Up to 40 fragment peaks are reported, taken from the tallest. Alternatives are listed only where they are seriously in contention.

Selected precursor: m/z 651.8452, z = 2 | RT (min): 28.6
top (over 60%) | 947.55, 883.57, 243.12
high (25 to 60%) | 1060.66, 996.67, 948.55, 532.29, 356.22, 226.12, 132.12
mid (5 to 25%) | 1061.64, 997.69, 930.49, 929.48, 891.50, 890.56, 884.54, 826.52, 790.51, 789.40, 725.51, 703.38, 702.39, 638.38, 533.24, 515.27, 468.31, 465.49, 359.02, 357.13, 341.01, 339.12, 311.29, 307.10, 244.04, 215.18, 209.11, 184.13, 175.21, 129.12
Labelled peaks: y1 +R at 175.21, y4 +PM(ox)I at 532.29, y6 +GI at 702.39, y7 +S at 789.40, y8 +T at 890.56, y9 +G at 947.55, y10 +I at 1060.66, b2 +NQ at 243.12, b3 +I at 356.22, y4-NH3 at 515.27, y9-H2O at 929.48, y9-H2O(2+) at 465.49, b2-NH3 at 226.12, b3-NH3 at 339.12, a2 at 215.18, b3+i at 357.13, y4+i at 533.24, y6+i at 703.38, y7+i at 790.51, y8+i at 891.50, y9+i at 948.55, y10+i at 1061.64
First choice: NQIGTSGIPM(ox)IR 0.99
Mods: oxidation on M10
Monoisotopic mass: 1301.6762 Da
Precursor error: -0.2 ppm
Matched intensity: 64%
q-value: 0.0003
Protein: SLH domain-containing protein (Ccel_0846, B8I8I8)
Position in protein: 241-252
Species: Ruminiclostridium cellulolyticum

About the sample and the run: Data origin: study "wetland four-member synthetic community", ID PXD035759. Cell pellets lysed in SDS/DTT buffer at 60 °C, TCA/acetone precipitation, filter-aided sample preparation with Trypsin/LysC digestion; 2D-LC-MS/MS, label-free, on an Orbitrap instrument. The sample: organism: Ruminiclostridium cellulolyticum + Desulfovibrio vulgaris + Methanospirillum hungatei + Methanosaeta concilii; strain: H10 + Hildenborough + JF-1 + GP6; material: cells (quad-culture cell pellet); medium: modified VM medium with 10 g/L cellulose. enzyme=trypsin. Precursors were fragmented using HCD; instrument: LTQ Orbitrap Elite. Fragments were measured at unit resolution, so match them within 0.5 m/z.